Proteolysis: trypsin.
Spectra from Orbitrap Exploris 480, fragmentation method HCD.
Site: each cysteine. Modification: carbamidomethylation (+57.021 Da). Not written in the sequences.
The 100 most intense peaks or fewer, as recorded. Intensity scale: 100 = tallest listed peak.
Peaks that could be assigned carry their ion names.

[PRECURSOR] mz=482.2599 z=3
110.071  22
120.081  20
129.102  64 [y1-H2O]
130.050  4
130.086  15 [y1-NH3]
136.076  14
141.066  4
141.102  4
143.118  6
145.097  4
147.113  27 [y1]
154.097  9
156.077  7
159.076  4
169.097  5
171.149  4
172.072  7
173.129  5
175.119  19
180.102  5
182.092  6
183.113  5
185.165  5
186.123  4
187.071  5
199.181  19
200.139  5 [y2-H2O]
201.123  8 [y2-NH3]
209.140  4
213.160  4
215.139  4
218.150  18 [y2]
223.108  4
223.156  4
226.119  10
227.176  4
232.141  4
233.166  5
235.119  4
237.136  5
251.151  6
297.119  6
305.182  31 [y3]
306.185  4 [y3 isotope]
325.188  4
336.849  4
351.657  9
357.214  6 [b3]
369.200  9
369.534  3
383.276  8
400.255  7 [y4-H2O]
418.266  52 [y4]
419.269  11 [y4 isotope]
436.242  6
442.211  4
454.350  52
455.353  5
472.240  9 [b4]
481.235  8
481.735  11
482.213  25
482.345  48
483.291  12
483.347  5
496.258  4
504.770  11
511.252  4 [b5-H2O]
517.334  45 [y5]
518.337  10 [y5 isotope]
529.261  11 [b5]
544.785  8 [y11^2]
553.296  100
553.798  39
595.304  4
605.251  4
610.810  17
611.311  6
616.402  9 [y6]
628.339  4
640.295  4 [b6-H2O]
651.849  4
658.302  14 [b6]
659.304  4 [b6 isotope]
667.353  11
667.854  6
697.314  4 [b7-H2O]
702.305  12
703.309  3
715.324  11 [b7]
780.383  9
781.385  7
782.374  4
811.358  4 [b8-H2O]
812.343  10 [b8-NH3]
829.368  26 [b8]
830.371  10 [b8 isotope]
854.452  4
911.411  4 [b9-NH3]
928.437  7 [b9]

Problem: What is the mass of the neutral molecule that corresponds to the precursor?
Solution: 1443.758 Da, found by subtracting 1.00728 from the m/z and multiplying the difference by 3.

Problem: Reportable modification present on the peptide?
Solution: None.

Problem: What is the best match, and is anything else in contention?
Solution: KLDDGEGNVVLSAK
How sure: 99%

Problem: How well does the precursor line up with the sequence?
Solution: Referenced to the computed m/z of 482.2596, the error is +0.7 ppm.

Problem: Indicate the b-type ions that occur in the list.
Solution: b3, b4, b5, b6, b7, b8 and b9.

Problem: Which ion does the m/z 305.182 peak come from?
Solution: What appears at m/z 305.182 is y3, namely the last 3 residues (SAK), charge 1+.

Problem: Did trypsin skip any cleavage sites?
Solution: 1 missed: after K1.